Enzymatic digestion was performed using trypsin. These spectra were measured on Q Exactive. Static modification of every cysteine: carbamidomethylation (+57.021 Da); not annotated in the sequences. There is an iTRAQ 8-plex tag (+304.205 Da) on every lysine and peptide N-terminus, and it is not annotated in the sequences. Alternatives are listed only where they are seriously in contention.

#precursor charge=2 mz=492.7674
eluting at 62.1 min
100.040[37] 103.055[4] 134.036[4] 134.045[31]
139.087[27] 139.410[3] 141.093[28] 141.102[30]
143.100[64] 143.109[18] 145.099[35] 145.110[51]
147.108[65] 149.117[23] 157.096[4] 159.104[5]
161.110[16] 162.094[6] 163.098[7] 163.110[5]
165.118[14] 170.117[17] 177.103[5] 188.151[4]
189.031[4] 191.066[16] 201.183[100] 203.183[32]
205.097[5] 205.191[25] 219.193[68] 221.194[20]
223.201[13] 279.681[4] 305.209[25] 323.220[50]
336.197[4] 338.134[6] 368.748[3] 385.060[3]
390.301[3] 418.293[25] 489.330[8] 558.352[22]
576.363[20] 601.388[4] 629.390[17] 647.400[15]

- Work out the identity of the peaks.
  m/z 134.045: y1 +D
m/z 191.066: y2 +G
m/z 338.134: y3 +F
m/z 418.293: b1 +L
m/z 489.330: b2 +A
m/z 576.363: b3 +S
m/z 647.400: b4 +A
m/z 558.352: b3-H2O
m/z 629.390: b4-H2O
m/z 390.301: a1
m/z 305.209: whole tag

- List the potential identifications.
  LASAFGD 98%

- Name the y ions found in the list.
  y1, y2 and y3.